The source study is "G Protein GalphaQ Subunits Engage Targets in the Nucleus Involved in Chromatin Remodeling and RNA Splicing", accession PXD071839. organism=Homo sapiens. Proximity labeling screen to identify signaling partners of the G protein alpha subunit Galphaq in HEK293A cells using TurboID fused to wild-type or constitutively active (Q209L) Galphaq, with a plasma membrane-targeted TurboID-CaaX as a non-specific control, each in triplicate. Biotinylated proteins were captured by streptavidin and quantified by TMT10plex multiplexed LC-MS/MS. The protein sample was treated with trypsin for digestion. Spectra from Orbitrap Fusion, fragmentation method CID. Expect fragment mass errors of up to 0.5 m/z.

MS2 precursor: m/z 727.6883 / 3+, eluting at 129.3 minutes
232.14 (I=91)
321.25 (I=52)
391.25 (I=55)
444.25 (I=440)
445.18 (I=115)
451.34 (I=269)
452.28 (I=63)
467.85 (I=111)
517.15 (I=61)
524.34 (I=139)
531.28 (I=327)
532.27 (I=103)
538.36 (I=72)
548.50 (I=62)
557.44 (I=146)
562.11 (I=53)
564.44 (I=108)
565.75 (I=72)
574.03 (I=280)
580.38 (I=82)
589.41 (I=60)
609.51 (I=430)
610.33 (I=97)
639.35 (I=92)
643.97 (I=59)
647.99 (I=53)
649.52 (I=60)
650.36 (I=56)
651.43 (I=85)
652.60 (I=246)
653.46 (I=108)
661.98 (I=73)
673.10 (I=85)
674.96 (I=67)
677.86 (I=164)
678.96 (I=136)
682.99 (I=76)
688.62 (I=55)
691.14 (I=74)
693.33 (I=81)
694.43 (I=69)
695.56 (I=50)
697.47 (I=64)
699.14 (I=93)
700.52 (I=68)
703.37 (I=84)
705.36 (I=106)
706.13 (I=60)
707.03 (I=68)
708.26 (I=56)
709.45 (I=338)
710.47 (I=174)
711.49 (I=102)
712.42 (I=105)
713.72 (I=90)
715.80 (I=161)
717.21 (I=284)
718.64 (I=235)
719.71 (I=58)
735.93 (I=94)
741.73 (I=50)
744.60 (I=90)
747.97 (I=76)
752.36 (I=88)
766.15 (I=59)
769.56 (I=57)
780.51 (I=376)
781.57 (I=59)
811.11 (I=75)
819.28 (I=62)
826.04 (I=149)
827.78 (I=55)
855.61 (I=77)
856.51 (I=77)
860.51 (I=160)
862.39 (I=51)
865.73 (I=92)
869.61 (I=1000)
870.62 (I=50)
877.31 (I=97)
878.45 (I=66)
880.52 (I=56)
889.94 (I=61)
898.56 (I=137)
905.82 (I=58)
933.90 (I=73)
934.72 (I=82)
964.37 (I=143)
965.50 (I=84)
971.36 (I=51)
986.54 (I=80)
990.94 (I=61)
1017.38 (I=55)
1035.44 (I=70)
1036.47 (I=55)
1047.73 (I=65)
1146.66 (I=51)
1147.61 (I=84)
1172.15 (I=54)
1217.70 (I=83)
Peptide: [TMTpro]-IDEGSAGLVASC[Carbamidomethyl]WSPDGR
Match confidence: almost certain, 99%
Calculated monoisotopic mass: 2180.0493 Da
Precursor mass error: -2.8 ppm
Explained intensity: 34%
Bonds covered: 7 of 17
Precursor neutral mass: 2180.043 Da
Order taken from the database: I1-L8, S11-C12, P15-D16, G17-R18
Peak labels: 232.14 [y2]; 444.25 [y4]; 531.28 [y5]; 717.21 [y6]; 964.37 [y8]; 1035.44 [y9]; 1047.73 [b8]; 1146.66 [b9]; 574.03 [b9++]; 1217.70 [b10]; 609.51 [b10++]; 826.04 [b13++]; 869.61 [b14++]; 877.31 [y7 or b6]; 445.18 [y4 iso1]; 532.27 [y5 iso1]; 965.50 [y8 iso1]; 1036.47 [y9 iso1]